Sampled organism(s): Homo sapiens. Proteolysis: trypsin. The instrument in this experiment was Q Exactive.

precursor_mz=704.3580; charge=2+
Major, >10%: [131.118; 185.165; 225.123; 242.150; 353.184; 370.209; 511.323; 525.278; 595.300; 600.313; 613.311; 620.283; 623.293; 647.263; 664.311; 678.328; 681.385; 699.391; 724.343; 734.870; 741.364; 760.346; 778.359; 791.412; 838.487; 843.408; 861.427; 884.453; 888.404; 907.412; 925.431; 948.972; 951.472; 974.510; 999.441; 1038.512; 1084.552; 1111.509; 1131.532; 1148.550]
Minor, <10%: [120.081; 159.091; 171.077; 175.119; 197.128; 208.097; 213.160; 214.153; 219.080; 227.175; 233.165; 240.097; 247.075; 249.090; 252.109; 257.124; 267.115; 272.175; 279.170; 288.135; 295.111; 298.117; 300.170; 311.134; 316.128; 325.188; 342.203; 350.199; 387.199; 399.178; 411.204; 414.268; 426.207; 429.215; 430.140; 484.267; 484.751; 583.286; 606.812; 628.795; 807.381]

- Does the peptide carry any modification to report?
  Yes - oxidation on M9.

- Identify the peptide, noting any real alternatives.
  LQQLFNHTM[Oxidation]FI
Confidence in the match: 0.98

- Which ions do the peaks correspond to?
  y2 279.170 | y3 426.207 | y5 664.311 | y6 778.359 | y7 925.431 | y8 1038.512 | b2 242.150 | b3 370.209 | y5-CH4SO 600.313 | y6-H2O 760.346 | y7-CH4SO 861.427 | y7-H2O 907.412 | y8-CH4SO 974.510 | y9-H2O 1148.550 | b2-NH3 225.123 | b3-NH3 353.184 | a2 214.153 | FNH internal 399.178 | immonium F 120.081

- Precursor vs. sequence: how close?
  With a calculated m/z of 704.3581, the error comes to -0.1 ppm.

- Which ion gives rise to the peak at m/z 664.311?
  m/z 664.311 is assigned as y5, that is, the last 5 residues (HTMFI), charge 1+.